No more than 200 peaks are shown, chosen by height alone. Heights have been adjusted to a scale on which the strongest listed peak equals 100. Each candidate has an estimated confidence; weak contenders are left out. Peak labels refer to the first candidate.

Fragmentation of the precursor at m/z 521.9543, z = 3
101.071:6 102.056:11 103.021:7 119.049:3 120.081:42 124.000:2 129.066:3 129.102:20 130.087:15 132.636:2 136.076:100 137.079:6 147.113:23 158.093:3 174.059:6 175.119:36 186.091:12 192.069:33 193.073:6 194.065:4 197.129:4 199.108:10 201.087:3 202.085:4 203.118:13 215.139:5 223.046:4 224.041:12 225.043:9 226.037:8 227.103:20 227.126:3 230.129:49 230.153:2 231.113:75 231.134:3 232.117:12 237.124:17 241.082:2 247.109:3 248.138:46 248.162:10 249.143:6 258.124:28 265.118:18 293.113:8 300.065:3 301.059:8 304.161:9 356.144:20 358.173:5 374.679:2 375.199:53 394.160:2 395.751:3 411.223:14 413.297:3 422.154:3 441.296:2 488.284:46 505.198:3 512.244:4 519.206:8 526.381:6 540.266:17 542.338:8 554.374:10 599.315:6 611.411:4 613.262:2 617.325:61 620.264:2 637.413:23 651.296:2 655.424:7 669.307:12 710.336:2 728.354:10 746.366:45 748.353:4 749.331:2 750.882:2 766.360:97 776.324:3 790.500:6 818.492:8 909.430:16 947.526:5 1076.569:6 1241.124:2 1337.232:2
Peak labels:
- y1, 175.119
- y2, 304.161
- y3, 375.199
- y4, 488.284
- y5, 617.325
- y6, 746.366
- y7, 909.430
- b4, 441.296
- b5, 554.374
- b6, 655.424
- b7, 818.492
- b8, 947.526
- b9, 1076.569
- y1-NH3, 158.093
- y3-NH3, 358.173
- y5-H2O, 599.315
- y6-H2O, 728.354
- b6-H2O, 637.413
- a4, 413.297
- a5, 526.381
- int. TYE, 394.160
- int. YEE, 422.154
- imm. E, 102.056
- imm. Y, 136.076
- imm. Y iso1, 137.079
Rank 1: KRGVLTYEEIAER
Match probability: 0.99
Theoretical neutral mass: 1562.8417 Da | Precursor mass error: -0.4 ppm | Backbone bonds with an ion: 9 of 12 | Protein match: RNA polymerase sigma factor SigA (sigA, P06224) | Location: 26-38 | Species: Bacillus subtilis | Measured neutral mass: 1562.841 Da | Order not fixed by the main ion series: K1-V4

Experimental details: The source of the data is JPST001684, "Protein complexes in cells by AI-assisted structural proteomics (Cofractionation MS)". In terms of species, the sample is from Bacillus subtilis subsp. subtilis str. 168. Conditions of this sample: strain: 168. The peptides come from proteins digested with trypsin. The experiment used Q Exactive as its mass spectrometer.